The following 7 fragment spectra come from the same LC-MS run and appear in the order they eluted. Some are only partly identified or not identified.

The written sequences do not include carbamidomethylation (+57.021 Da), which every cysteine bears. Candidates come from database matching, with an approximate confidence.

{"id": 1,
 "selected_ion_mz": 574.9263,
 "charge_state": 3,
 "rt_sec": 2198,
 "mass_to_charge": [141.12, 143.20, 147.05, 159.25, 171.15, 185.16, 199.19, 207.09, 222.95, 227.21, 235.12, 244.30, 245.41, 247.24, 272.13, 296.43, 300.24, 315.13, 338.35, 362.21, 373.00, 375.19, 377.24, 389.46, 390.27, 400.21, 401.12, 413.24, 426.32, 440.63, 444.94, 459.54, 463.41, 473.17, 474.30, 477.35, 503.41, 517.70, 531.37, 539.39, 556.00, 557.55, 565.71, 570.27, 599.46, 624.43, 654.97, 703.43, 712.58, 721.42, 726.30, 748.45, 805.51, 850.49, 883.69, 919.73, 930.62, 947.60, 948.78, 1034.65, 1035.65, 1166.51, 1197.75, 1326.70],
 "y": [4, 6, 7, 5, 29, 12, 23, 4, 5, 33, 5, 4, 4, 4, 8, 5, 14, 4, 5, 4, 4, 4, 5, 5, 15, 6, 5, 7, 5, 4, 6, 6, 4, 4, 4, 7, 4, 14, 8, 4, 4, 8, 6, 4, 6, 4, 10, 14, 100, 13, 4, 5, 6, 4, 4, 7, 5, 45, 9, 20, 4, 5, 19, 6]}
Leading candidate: LGEPEYSPEECREK (99%)
Intensity explained: 58%; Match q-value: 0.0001; Protein's organism: Deinococcus radiodurans; Measured neutral mass: 1721.757 Da
Annotation:
143.20 → a2
147.05 → y1
171.15 → b2
199.19 → b4²⁺
272.13 → a3
300.24 → b3
474.30 → y7²⁺
517.70 → y8²⁺
599.46 → y9²⁺
654.97 → y10-H2O²⁺
703.43 → y5-H2O or y11-H2O²⁺
712.58 → y11²⁺
721.42 → y5
805.51 → y13²⁺
850.49 → y6
947.60 → y7
948.78 → y7 13C
1034.65 → y8
1035.65 → y8 13C
1197.75 → y9
1326.70 → y10

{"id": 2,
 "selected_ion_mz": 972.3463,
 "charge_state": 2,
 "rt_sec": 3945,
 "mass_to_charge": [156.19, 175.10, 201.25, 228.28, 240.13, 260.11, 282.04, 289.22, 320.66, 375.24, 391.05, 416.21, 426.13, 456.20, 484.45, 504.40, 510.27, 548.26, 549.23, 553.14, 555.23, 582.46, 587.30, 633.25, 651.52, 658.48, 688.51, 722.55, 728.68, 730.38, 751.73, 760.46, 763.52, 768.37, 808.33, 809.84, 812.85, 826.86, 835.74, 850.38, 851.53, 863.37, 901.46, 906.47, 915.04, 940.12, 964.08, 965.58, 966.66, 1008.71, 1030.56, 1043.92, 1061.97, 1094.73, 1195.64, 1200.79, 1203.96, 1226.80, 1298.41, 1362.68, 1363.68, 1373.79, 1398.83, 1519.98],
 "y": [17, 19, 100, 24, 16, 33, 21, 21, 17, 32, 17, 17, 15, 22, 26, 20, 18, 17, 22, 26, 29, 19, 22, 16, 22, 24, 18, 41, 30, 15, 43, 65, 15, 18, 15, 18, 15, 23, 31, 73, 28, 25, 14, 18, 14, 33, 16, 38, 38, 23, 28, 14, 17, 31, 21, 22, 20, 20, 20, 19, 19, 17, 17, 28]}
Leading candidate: DIGS[+79.9663]ES[+79.9663]TEDQAM[+15.9949]EDIK (85%); alternatively DIGS[+79.9663]EST[+79.9663]EDQAM[+15.9949]EDIK (10%)
Same sequence; the site is what is uncertain.
Intensity explained: 34%; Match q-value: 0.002; Protein's organism: Bos taurus; Measured neutral mass: 1942.678 Da
Annotation (first sequence):
201.25 → a2
260.11 → y2
375.24 → y3
484.45 → b5-H3PO4
504.40 → y4
582.46 → b5
651.52 → y5
722.55 → y6
850.38 → b7
851.53 → b7 13C
915.04 → y15²⁺
965.58 → y8
1094.73 → y9
1195.64 → y10 or b11-H3PO4
1362.68 → y11
1363.68 → y11 13C

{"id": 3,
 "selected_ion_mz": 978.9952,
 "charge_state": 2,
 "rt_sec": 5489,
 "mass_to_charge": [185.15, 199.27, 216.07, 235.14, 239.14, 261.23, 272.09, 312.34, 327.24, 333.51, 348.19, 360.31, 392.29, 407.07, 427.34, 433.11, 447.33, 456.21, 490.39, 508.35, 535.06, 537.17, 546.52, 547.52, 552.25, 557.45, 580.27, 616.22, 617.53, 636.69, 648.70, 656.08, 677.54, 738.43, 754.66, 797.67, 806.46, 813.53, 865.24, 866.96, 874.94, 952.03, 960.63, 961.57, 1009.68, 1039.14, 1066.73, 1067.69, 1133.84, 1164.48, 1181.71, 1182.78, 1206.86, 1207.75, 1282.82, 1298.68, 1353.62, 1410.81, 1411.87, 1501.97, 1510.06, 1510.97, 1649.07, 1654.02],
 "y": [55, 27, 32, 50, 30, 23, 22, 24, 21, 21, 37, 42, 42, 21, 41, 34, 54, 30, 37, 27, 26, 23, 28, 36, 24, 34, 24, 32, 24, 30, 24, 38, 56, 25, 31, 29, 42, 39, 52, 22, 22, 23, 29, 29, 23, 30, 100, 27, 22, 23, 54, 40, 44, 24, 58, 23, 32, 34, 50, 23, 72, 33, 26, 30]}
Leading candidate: unknown
Measured neutral mass: 1955.976 Da

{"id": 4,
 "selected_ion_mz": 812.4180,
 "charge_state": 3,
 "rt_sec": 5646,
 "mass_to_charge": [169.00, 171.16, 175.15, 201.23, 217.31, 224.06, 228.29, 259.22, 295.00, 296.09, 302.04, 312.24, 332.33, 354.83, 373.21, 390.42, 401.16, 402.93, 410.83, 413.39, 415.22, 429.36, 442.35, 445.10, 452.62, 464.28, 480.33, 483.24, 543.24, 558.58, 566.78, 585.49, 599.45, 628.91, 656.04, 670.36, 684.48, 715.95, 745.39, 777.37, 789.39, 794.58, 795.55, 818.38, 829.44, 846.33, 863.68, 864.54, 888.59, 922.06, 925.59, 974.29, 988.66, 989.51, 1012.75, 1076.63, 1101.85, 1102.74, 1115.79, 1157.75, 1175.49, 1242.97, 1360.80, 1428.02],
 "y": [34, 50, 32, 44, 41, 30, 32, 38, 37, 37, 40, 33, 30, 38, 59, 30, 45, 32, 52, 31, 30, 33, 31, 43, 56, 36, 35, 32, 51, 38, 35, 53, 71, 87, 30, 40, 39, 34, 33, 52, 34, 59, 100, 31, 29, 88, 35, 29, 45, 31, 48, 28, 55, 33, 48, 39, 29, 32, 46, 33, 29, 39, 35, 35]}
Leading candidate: YGVAPFGSGANLSVGPM[+15.9949]TNPTLLR (90%)
Intensity explained: 10%; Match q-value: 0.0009; Protein's organism: Deinococcus radiodurans; Measured neutral mass: 2434.232 Da
Annotation:
175.15 → y1
401.16 → y3
599.45 → y5
829.44 → y16²⁺
974.29 → y19²⁺
1115.79 → y10

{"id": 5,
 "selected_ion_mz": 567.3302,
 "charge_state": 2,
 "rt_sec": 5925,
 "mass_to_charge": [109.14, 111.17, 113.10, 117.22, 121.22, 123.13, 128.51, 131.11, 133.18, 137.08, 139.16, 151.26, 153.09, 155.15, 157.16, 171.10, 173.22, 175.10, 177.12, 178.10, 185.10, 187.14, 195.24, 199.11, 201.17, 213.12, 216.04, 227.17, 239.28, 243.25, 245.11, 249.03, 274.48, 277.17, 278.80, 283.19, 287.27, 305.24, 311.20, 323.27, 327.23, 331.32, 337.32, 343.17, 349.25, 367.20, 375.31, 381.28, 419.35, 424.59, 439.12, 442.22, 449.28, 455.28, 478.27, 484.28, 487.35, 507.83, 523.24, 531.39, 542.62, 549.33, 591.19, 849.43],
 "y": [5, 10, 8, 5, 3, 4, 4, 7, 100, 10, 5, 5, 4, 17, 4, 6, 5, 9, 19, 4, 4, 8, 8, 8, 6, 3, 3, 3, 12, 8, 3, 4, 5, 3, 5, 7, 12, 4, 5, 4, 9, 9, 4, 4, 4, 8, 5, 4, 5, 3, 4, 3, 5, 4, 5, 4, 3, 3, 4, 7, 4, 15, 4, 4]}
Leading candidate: unassigned
Measured neutral mass: 1132.646 Da

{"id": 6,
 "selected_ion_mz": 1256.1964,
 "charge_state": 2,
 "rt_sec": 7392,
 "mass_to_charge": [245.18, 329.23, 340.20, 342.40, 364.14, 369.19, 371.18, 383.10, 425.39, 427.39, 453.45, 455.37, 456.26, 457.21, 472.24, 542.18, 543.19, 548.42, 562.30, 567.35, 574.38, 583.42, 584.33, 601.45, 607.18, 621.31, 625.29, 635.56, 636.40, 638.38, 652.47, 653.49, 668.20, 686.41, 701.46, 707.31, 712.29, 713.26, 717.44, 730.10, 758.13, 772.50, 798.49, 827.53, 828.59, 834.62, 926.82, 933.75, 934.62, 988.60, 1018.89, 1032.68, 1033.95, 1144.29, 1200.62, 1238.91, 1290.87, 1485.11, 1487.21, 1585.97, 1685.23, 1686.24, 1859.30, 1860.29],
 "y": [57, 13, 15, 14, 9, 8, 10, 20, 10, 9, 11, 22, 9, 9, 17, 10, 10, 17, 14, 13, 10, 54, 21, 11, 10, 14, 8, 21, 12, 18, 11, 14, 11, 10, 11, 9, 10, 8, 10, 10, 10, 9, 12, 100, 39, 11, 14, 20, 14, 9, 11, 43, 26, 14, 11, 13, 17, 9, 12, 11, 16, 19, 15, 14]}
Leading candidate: no peptide assigned
Measured neutral mass: 2510.378 Da

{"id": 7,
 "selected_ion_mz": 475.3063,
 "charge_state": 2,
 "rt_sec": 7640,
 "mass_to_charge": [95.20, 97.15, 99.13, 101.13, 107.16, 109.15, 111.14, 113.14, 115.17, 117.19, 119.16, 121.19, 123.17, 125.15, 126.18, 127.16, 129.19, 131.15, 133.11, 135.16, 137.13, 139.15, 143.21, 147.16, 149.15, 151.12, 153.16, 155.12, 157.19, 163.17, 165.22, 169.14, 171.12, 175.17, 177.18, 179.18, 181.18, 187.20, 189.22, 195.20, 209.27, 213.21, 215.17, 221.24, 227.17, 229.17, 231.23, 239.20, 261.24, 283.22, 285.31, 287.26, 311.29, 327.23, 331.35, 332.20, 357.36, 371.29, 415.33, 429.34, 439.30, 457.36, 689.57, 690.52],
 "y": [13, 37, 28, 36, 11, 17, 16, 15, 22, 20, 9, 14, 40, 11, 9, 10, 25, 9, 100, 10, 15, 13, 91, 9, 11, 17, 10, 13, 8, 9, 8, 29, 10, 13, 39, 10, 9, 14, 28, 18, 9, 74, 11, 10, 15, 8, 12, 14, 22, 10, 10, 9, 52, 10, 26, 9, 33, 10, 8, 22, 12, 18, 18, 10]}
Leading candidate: no confident match
Measured neutral mass: 948.598 Da

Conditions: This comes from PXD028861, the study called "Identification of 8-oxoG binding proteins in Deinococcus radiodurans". Source organism: Deinococcus radiodurans R1 = ATCC 13939 = DSM 20539. Sample conditions: strain: R1 (ATCC 13939); material: whole-cell lysate; genotype: wild type; treatment: 8-oxoG-modified RNA bait; medium: TGY; time: harvested at OD600 0.8; extract: RNA affinity pull-down eluate. The sample was digested using trypsin. Dissociation method: HCD. The fragment scans are low resolution (about ±0.5 m/z).